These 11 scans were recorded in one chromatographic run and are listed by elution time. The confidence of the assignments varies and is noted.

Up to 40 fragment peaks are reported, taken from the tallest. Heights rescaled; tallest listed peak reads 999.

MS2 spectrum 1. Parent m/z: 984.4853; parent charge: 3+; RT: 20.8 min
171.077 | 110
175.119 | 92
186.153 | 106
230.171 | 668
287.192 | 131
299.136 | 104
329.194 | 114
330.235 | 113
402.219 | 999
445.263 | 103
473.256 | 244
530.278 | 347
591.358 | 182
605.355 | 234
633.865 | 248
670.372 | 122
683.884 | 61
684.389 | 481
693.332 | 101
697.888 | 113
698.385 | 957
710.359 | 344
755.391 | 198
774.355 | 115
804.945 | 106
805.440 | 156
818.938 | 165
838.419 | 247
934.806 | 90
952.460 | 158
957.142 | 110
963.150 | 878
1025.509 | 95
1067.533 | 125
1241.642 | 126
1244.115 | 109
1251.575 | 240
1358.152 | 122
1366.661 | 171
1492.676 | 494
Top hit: [+229.1629]-GDAGPAGPK[+229.1629]GEPGSP[+15.9949]GENGAP[+15.9949]GQM[+15.9949]GPR
Match confidence: favoured, 65%
Labelled peaks:
171.077,int P[+15.9949]G
175.119,y1
230.171,whole tag
287.192,b1
299.136,int P[+15.9949]GQ
329.194,y3
402.219,b2
445.263,a3
473.256,b3
530.278,b4
605.355,b9(2+)
633.865,b10(2+)
698.385,b11(2+)
710.359,y7-64
755.391,b7
774.355,y7
818.938,b14(2+)
838.419,y9-64
952.460,y10-64
963.150,parent-64(3+)
1025.509,b18(2+)
1251.575,y13-64
1492.676,y16-64

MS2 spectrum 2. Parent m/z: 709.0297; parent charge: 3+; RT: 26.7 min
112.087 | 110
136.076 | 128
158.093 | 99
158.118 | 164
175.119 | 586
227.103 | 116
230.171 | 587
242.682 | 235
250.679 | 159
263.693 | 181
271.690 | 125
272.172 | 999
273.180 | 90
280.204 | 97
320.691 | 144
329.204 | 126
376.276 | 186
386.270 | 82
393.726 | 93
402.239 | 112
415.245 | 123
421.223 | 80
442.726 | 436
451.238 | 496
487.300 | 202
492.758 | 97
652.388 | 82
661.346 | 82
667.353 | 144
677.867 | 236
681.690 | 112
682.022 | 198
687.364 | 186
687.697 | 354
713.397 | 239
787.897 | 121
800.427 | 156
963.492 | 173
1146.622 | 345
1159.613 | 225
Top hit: [+229.1629]-RRDEDM[+15.9949]LYSPELAQR as its M+1 isotope
Match confidence: secure, 99%
Labelled peaks:
112.087,Imm-R-17
136.076,Imm-Y
158.093,y1-17
175.119,y1
230.171,whole tag
271.690,b2(2+)
320.691,b3-17(2+)
329.204,b3(2+)
386.270,b1
393.726,b4(2+)
442.726,b5-17(2+)
451.238,b5(2+)
487.300,y4
687.364,parent-64(3+)
687.697,parent-64(3+) iso1
713.397,y6
800.427,y7
963.492,y8
1159.613,y10-64

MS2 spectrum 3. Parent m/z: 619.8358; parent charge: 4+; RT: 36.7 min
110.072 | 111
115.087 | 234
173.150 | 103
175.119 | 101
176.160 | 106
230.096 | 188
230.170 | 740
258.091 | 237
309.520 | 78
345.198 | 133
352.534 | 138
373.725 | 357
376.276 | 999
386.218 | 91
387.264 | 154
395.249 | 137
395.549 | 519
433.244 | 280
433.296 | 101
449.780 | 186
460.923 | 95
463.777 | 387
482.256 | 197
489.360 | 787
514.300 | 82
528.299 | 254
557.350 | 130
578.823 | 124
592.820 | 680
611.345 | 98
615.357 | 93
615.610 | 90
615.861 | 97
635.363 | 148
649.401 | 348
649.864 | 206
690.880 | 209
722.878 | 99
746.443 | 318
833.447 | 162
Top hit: [+229.1629]-DSK[+229.1629]HEELM[+15.9949]LGDPC[+57.0215]LK[+229.1629] as its M+1 isotope
Match confidence: secure, 99%
Labelled peaks:
110.072,Imm-H
230.096,int PC[+57.0215]-28
230.170,whole tag
258.091,int PC[+57.0215]
309.520,b4(3+)
345.198,b1
352.534,b5(3+)
373.725,y4(2+)
376.276,y1
395.249,b3(2+)
395.549,b6(3+)
433.244,b7(3+)
463.777,b4(2+)
482.256,b8(3+)
489.360,y2
528.299,b5(2+)
592.820,b6(2+)
722.878,b8(2+)
746.443,y4

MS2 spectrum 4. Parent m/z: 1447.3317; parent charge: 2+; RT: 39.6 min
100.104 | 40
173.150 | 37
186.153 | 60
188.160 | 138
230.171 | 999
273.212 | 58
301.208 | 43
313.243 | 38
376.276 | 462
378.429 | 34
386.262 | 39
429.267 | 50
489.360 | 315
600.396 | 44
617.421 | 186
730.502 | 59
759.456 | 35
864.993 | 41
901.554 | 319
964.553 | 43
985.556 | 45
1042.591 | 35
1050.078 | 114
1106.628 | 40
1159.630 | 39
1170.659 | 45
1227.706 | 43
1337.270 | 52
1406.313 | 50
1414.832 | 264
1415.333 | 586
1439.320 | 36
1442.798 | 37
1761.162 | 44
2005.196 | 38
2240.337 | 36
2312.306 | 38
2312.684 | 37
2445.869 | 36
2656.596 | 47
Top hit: [+229.1629]-AQK[+229.1629]DEEK[+229.1629]M[+15.9949]EIQEIQLK[+229.1629] as its M+1 isotope
Match confidence: secure, 98%
Labelled peaks:
230.171,whole tag
273.212,a1
301.208,b1
376.276,y1
429.267,b2
489.360,y2
600.396,y3-17
617.421,y3
730.502,y4
901.554,b4
1159.630,b6
1414.832,parent-64(2+)
1415.333,parent-64(2+) iso1

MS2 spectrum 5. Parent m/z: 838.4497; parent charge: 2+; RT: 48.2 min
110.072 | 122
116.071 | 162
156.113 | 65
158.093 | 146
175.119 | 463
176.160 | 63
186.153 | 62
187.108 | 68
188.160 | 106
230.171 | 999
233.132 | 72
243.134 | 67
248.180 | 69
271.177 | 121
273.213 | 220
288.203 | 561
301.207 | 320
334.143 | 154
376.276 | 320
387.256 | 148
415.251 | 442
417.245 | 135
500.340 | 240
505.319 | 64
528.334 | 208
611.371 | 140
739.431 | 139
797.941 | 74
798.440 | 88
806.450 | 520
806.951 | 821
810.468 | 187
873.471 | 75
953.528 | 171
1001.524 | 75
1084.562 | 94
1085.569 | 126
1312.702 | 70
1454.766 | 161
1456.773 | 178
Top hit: [+229.1629]-ANLM[+15.9949]QAE[+14.0157]IEELR
Match confidence: uncertain, 45%
Also possible: [+229.1629]-ANLM[+15.9949]QAEIE[+14.0157]ELR (uncertain, 45%)
The site of the modification is ambiguous.
Labelled peaks for the leading candidate:
158.093,y1-17
175.119,y1
230.171,whole tag
271.177,y2-17
273.213,a1
288.203,y2
301.207,b1
387.256,a2
415.251,b2
417.245,y3
500.340,a3
528.334,b3
611.371,b4-64
739.431,b5-64
806.450,parent-64(2+)
806.951,parent-64(2+) iso1
810.468,b6-64
873.471,y7
953.528,b7-64
1001.524,y8
1084.562,y9-64
1085.569,y9-64 iso1

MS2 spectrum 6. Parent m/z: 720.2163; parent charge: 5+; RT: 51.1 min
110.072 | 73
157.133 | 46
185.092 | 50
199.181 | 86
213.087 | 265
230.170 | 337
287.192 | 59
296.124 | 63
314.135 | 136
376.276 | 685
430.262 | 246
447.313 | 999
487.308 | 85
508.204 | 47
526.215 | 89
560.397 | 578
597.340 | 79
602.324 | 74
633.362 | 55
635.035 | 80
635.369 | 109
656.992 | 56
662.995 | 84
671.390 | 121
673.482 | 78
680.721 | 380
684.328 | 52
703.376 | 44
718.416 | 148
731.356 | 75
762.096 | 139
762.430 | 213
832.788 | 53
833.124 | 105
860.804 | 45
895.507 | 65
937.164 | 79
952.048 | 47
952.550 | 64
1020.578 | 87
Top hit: [+229.1629]-EAWDK[+229.1629]DK[+229.1629]TQIHIMPDTPDIILAK[+229.1629] as its M+2 isotope
Match confidence: secure, 99%
Labelled peaks:
110.072,Imm-H
185.092,int PD-28
213.087,int PD
230.170,whole tag
296.124,int PDT-18
314.135,int PDT
376.276,y1
447.313,y2
526.215,int PDTPD
560.397,y3
597.340,b9(3+)
602.324,b6(2+)
635.035,b10(3+)
635.369,b10(3+) iso1
673.482,y4
680.721,b11(3+)
718.416,b12(3+)
731.356,b4
762.096,b13(3+)
762.430,b13(3+) iso1
832.788,b15(3+)
833.124,b15(3+) iso1
895.507,b9(2+)
937.164,b18(3+)
952.048,b10(2+)
952.550,b10(2+) iso1
1020.578,b11(2+)

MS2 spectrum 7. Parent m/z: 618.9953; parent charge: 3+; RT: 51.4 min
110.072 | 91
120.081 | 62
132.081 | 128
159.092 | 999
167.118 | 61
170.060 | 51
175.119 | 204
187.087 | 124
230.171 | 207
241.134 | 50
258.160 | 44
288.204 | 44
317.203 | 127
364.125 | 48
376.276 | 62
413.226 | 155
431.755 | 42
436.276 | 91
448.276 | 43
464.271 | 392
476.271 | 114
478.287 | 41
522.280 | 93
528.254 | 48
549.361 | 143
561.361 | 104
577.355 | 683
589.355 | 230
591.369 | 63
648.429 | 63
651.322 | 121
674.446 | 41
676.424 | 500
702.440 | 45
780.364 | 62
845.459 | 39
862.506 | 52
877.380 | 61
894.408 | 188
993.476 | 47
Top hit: [+229.1629]-SFLVWVNEED[-18.0106]HLR
Match confidence: probable, 85%
Labelled peaks:
110.072,Imm-H
120.081,Imm-F
159.092,Imm-W
175.119,y1
230.171,whole tag
288.204,y2
317.203,b1
364.125,int ED[-18.0106]H
436.276,a2
464.271,b2
522.280,y4
549.361,a3
577.355,b3
648.429,a4
651.322,y5
676.424,b4
780.364,y6
862.506,b5
877.380,y7-17
894.408,y7
993.476,y8

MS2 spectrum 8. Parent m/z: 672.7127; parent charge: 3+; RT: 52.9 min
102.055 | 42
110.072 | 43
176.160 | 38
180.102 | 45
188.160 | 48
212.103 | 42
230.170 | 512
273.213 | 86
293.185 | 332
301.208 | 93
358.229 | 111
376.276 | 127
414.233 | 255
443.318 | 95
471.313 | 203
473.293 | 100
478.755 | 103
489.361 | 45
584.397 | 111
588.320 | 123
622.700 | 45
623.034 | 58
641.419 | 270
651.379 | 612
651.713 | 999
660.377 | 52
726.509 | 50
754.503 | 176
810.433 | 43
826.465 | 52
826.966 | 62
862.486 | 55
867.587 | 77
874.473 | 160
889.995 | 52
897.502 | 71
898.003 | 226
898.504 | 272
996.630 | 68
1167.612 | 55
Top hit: [+229.1629]-AGLLGLLEEM[+15.9949]RDD[-18.0106]K[+229.1629]
Match confidence: favoured, 80%
Also possible: [+229.1629]-AGLLGLLEEM[+15.9949]RD[-18.0106]DK[+229.1629] (outside chance, 10%)
The site of the modification is ambiguous.
Labelled peaks for the leading candidate:
102.055,Imm-E
230.170,whole tag
273.213,a1
301.208,b1
358.229,b2
376.276,y1
443.318,a3
471.313,b3
473.293,y2
584.397,b4
588.320,y3
641.419,b5
651.379,parent-64(3+)
651.713,parent-64(3+) iso1
726.509,a6
754.503,b6
867.587,b7
996.630,b8

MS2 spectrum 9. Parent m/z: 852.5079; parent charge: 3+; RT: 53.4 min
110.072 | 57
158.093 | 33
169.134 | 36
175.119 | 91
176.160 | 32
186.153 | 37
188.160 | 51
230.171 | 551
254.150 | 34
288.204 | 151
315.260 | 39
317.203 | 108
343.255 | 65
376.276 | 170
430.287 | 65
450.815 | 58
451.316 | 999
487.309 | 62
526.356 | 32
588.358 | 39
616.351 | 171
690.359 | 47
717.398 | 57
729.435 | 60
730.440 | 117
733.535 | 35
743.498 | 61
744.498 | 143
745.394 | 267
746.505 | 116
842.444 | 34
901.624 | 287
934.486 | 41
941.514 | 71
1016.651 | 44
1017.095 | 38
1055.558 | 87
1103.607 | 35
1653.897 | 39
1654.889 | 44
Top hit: [+229.1629]-SLGEEPVGGLGSLLDPAK[+229.1629]K[+229.1629] as its M+1 isotope
Match confidence: secure, 99%
Labelled peaks:
230.171,whole tag
254.150,int PVG
317.203,b1
376.276,y1
430.287,b2
451.316,y4(2+)
487.309,b3
526.356,int PAK[+229.1629]
588.358,a4
616.351,b4
717.398,a5
733.535,y2
745.394,b5
842.444,b6
901.624,y4
941.514,b7
1016.651,y5
1055.558,b9
1653.897,b15
1654.889,b15 iso1

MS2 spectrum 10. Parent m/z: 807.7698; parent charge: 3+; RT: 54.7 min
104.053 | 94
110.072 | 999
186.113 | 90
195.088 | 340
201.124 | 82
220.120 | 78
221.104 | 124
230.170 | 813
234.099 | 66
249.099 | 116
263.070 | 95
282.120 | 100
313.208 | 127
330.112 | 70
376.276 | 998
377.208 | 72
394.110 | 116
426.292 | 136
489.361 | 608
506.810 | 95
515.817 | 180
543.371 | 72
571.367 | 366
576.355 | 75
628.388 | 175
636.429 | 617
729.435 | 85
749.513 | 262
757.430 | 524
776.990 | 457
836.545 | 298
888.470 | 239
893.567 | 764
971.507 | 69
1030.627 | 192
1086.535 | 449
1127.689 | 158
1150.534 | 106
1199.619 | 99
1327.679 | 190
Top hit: [+229.1629]-LK[+100.0160]GEMM[+15.9949]DLQHGSLFLK[+229.1629]
Match confidence: probable, 90%
Labelled peaks:
104.053,Imm-M
110.072,Imm-H
195.088,int HG
201.124,int SL
230.170,whole tag
263.070,int M[+15.9949]D
282.120,int HGS
376.276,y1
394.110,int MM[+15.9949]D
489.361,y2
506.810,y7-18(2+)
515.817,y7(2+)
543.371,a2
571.367,b2
628.388,b3
636.429,y3
729.435,a4
749.513,y4
757.430,b4
836.545,y5
888.470,b5
893.567,y6
971.507,b6-64
1030.627,y7
1086.535,b7-64
1150.534,b7
1199.619,b8-64
1327.679,b9-64

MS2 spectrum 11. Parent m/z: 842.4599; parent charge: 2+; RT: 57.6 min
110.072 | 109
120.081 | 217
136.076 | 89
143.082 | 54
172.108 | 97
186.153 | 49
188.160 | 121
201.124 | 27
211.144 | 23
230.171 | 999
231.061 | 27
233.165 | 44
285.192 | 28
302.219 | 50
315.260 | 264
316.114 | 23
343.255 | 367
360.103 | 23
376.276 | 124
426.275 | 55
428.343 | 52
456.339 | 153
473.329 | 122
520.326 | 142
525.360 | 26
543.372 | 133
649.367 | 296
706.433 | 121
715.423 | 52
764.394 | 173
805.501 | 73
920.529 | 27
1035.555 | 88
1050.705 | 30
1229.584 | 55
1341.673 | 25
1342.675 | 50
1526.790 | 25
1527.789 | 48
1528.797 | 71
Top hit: [+229.1629]-LLSYVDDEAFIR[+14.0157]
Match confidence: probable, 90%
Labelled peaks:
120.081,Imm-F
136.076,Imm-Y
172.108,y1-17
201.124,int LS
230.171,whole tag
231.061,int DD
285.192,y2-17
302.219,y2
315.260,a1
316.114,int DEA
343.255,b1
360.103,int DDE
428.343,a2
456.339,b2
520.326,y4
525.360,b3-18
543.372,b3
649.367,y5
706.433,b4
764.394,y6
805.501,b5
920.529,b6
1035.555,b7
1341.673,y11

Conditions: The analysed material came from Mus musculus. Experimental condition: strain: C57BL/6 background; material: tibialis anterior muscle; health: mixed: healthy and Duchenne muscular dystrophy models; time: 16 weeks of age; multiplexed genotypes: wild type, mdx, mdx52 (3 mice each); fraction: IEF fraction 60. Proteins were digested with trypsin. Run on Q Exactive, fragmented with HCD.